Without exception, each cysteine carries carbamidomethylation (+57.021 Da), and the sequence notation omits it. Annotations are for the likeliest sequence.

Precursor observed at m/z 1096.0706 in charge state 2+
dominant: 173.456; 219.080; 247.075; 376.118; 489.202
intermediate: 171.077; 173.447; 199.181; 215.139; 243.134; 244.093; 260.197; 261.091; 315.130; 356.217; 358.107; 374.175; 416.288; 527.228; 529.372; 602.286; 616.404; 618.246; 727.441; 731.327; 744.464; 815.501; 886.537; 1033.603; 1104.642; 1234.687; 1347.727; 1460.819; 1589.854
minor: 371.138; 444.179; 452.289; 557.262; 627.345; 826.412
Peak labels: 260.197 = y2 +IK | 416.288 = y4 +GV | 529.372 = y5 +L | 616.404 = y6 +S | 744.464 = y7 +Q | 815.501 = y8 +A | 886.537 = y9 +A | 1033.603 = y10 +F | 1104.642 = y11 +A | 1347.727 = y13 +NE | 1460.819 = y14 +L | 1589.854 = y15 +E | 247.075 = b2 +DM | 376.118 = b3 +E | 489.202 = b4 +L | 602.286 = b5 +I | 731.327 = b6 +E | 727.441 = y7-NH3 | 358.107 = b3-H2O | 219.080 = a2 | 215.139 = int(EL-CO) | 243.134 = int(EL) | 244.093 = int(NE) | 261.091 = int(ME) | 315.130 = int(NEA) | 356.217 = int(ELI) | 374.175 = int(MEL)
Peptide: DMELIELNEAFAAQSLGVIK [99%]
Modified residues: none
Error: +1.1 ppm
Protein's organism: Fusobacterium nucleatum
Order taken from the database: D1-M2, N8-E9, G17-V18, I19-K20

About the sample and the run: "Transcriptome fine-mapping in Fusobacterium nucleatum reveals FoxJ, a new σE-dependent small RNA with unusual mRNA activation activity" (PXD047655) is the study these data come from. Taxon: Fusobacterium nucleatum subsp. nucleatum ATCC 23726. Experimental condition: strain: ATCC 23726; material: cells; genome: NZ_CP028109.1. Enzyme used for proteolysis: trypsin. The measurements used Orbitrap Fusion as the mass spectrometer and HCD for fragmentation.